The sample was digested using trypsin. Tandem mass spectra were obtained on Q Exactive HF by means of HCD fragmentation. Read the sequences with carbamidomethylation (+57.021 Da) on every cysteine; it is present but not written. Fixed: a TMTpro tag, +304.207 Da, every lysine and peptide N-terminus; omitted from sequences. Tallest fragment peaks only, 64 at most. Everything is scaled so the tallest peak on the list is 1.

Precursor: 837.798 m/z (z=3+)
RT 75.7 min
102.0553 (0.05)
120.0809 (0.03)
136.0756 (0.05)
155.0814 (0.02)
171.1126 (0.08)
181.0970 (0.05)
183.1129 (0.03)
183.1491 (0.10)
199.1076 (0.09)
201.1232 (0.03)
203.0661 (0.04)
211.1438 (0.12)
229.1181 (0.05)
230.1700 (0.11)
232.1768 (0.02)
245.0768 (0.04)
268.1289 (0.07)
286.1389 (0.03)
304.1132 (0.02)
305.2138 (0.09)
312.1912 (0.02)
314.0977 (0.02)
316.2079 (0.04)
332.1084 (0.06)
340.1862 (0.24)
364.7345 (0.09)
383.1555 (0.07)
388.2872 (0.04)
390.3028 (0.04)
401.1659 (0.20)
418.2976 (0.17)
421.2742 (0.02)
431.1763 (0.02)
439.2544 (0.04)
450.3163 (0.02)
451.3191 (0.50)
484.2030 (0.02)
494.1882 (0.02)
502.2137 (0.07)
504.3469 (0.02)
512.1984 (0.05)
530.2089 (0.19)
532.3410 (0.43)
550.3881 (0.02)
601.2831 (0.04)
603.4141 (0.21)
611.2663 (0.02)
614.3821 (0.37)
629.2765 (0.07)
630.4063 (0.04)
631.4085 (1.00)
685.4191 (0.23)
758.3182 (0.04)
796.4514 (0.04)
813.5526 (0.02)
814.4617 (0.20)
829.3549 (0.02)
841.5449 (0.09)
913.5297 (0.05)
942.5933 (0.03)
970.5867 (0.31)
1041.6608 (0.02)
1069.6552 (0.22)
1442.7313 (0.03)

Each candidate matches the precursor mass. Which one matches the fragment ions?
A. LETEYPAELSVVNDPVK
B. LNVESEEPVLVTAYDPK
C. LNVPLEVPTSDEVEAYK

Answer: C, LNVPLEVPTSDEVEAYK.

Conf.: high
Peak identities: 102.0553 imm. E | 136.0756 imm. Y | 171.1126 internal-PT-CO | 181.0970 internal-PT-H2O | 183.1491 internal-PL-CO | 199.1076 internal-PT | 201.1232 internal-EV-CO | 203.0661 internal-SD | 211.1438 internal-PL | 229.1181 internal-EV | 245.0768 internal-DE | 268.1289 internal-PTS-H2O | 286.1389 internal-PTS | 304.1132 internal-TSD | 305.2138 cleaved tag | 314.0977 internal-SDE-H2O | 332.1084 internal-SDE | 340.1862 internal-PLE | 390.3028 a(1) | 401.1659 internal-PTSD | 418.2976 b(1) | 431.1763 internal-SDEV | 439.2544 internal-VPLE | 451.3191 y(1) | 504.3469 a(2) | 530.2089 internal-PTSDE | 532.3410 b(2) | 603.4141 a(3) | 614.3821 y(2) | 629.2765 internal-PTSDEV | 631.4085 b(3) | 685.4191 y(3) | 796.4514 y(4)-H2O | 813.5526 a(5) | 814.4617 y(4) | 841.5449 b(5) | 913.5297 y(5) | 942.5933 a(6) | 970.5867 b(6) | 1041.6608 a(7) | 1069.6552 b(7) | 1442.7313 y(10)